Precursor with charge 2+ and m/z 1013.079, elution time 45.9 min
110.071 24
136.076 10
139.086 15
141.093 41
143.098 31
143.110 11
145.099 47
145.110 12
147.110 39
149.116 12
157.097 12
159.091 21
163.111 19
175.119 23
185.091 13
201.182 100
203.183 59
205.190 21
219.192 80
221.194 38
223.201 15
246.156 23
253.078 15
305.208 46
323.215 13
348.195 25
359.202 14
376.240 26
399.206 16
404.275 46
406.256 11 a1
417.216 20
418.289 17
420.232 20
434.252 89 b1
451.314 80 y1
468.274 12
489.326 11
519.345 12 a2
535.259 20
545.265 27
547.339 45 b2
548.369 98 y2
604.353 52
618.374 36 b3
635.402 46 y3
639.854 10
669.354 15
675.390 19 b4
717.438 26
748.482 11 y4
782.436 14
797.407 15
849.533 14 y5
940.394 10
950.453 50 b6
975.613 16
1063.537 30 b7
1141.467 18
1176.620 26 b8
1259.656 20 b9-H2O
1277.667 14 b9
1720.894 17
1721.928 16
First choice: [iTRAQ8plex]-ELAGC[Carbamidomethyl]DLLTISPK[iTRAQ8plex], 0.99
Modifications: an iTRAQ 8-plex tag on the N-terminus, carbamidomethylation on C5 and an iTRAQ 8-plex tag on K13 | Elemental formula: C75[13C]14H153N21[15N]2O27S | Theoretical neutral mass: 2024.1437 Da | Explained intensity: 33% | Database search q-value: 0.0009 | Organism: Penaeus vannamei | Residues whose order the peaks leave open: C5-D6

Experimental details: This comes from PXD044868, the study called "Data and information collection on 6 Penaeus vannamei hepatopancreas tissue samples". Sample origin: Penaeus vannamei. Sample details: material: hepatopancreas; treatment: white spot syndrome virus infection; time: 12 h post infection. Cleavage enzyme: trypsin. Instrument: Q Exactive HF.